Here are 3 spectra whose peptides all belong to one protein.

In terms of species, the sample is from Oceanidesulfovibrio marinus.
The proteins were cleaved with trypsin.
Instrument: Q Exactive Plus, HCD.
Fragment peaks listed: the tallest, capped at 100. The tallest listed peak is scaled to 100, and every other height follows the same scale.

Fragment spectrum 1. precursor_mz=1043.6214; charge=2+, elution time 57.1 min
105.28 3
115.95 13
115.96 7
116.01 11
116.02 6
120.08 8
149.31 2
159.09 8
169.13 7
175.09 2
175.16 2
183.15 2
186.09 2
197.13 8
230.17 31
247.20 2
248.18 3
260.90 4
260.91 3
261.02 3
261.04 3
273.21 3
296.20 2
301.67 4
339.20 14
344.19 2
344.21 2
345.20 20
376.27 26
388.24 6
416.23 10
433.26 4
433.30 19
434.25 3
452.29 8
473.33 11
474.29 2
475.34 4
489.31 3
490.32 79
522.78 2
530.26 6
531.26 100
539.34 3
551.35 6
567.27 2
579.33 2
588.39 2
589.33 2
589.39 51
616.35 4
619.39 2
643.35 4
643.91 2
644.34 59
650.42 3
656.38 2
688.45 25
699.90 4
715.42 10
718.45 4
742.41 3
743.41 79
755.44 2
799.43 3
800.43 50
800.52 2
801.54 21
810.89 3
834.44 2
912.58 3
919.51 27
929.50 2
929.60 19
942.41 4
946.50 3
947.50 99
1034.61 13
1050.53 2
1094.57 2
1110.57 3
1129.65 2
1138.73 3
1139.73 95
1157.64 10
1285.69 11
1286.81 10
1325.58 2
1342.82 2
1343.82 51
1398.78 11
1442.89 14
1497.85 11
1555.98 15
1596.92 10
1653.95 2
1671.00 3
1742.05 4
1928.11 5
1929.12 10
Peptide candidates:
* [TMT6plex]-DADLVGFPIQLVVGGK[TMT6plex] | 99%
Assigned peaks: 120.08 = imm F; 230.17 = tag ion; 339.20 = int(PIQ); 345.20 = b1; 376.27 = y1; 388.24 = a2; 416.23 = b2; 433.30 = y2; 452.29 = int(PIQL); 490.32 = y3; 531.26 = b3; 551.35 = int(PIQLV); 589.39 = y4; 616.35 = a4; 643.91 = y10^2; 644.34 = b4; 650.42 = int(PIQLVV); 688.45 = y5; 715.42 = a5; 743.41 = b5; 800.43 = b6; 801.54 = y6; 912.58 = y7-17; 919.51 = a7; 929.50 = b7-18; 929.60 = y7; 947.50 = b7; 1034.61 = p-18^2; 1129.65 = a9; 1139.73 = y9; 1157.64 = b9; 1285.69 = b10; 1286.81 = y10; 1343.82 = y11; 1398.78 = b11; 1442.89 = y12; 1497.85 = b12; 1555.98 = y13; 1596.92 = b13; 1653.95 = b14; 1671.00 = y14; 1742.05 = y15

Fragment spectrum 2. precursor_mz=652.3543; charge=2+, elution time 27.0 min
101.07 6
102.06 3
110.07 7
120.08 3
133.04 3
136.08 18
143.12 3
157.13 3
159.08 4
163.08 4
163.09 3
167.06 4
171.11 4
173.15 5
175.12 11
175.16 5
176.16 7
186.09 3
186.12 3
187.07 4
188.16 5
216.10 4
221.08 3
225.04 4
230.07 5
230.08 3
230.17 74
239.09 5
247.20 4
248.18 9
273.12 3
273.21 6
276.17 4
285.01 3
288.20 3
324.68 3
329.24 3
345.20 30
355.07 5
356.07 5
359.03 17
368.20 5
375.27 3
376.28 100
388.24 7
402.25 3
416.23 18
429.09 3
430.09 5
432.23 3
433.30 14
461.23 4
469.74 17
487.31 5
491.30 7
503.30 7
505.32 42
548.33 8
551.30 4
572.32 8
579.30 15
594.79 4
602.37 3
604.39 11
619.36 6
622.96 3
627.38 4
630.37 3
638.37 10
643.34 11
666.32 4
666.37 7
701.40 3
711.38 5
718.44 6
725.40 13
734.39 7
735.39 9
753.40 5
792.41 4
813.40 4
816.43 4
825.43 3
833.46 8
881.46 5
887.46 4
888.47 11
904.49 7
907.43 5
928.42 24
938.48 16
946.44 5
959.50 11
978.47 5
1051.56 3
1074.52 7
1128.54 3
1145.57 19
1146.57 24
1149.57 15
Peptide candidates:
* [TMT6plex]-DAYSFDK[TMT6plex] | 99%
Assigned peaks: 120.08 = imm F; 136.08 = imm Y; 230.17 = tag ion; 345.20 = b1; 376.28 = y1; 388.24 = a2; 416.23 = b2; 491.30 = y2; 551.30 = a3; 579.30 = b3; 638.37 = y3; 643.34 = p-18^2; 666.32 = b4; 725.40 = y4; 813.40 = b5; 888.47 = y5; 928.42 = b6; 959.50 = y6

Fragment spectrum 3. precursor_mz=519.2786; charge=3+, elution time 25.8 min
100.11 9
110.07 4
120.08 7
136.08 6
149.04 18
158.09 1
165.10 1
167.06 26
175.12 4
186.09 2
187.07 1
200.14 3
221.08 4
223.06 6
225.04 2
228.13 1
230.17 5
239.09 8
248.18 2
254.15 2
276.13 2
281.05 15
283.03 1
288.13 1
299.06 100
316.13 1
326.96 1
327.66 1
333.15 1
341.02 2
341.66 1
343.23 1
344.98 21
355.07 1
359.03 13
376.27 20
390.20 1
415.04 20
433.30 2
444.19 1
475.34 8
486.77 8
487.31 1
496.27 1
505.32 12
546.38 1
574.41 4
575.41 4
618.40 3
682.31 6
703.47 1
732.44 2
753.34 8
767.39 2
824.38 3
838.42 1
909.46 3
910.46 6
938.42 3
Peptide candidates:
* [TMT6plex]-C[Carbamidomethyl]EYAANLEK[TMT6plex] | 99%
Assigned peaks: 136.08 = imm Y; 230.17 = tag ion; 376.27 = y1; 390.20 = b1; 487.31 = y2-18; 505.32 = y2; 618.40 = y3; 682.31 = b3; 732.44 = y4; 753.34 = b4; 824.38 = b5; 938.42 = b6

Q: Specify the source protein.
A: Proline--tRNA ligase (proS, A0A6P1ZGF5).

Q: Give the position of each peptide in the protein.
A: DAYSFDK (159-165), CEYAANLEK (227-235), DADLVGFPIQLVVGGK (519-534).

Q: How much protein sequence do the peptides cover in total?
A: Together they cover 32 out of 576 residues (6%).